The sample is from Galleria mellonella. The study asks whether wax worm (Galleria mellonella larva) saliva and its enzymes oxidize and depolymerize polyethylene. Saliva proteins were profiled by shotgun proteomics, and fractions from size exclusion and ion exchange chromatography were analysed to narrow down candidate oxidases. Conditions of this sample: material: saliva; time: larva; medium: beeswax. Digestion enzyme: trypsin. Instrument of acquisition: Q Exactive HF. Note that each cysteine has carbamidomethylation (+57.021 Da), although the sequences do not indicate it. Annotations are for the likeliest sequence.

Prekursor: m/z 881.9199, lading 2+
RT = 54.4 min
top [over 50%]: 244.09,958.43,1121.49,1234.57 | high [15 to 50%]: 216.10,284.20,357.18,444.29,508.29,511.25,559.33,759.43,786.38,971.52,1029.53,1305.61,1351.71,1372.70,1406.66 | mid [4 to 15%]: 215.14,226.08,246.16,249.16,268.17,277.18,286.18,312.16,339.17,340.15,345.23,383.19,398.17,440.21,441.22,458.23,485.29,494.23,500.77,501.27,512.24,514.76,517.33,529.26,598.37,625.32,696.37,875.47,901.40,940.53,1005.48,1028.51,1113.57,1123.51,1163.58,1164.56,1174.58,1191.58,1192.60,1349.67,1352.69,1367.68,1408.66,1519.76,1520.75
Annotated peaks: 1121.49 (y(9)), 958.43 (y(8)), 244.09 (b(2)), 1234.57 (y(10)), 1305.61 (y(11)), 1406.66 (y(12)), 786.38 (y(6)), 357.18 (b(3)), 508.29 (y(4)), 216.10 (a(2)), 511.25 (b(5)-H2O), 901.40 (y(7)), 440.21 (b(4)-H2O), 345.23 (y(3)), 458.23 (b(4)), 340.15 (b(3)-NH3), 529.26 (b(5)), 268.17 (internal LTA-H2O), 501.27 (a(5)), 512.24 (b(5)-NH3), 226.08 (b(2)-H2O), 339.17 (b(3)-H2O), 286.18 (internal LTA), 246.16 (y(2)), 625.32 (b(6)-NH3), 215.14 (internal LT)
Candidates:
* NELTALYGDYDYVAR 99%
Modified residues: none; Elemental formula: C79H115N19O27; Theoretical neutral mass: 1761.8210 Da; Mass error: +2.4 ppm; Explained intensity: 62%; Bond coverage: 11 of 14; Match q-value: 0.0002; Protein's organism: Galleria mellonella; Observed mass: 1761.825 Da; Order not shown by the fragments: N1-E2, Y10-D11, A14-R15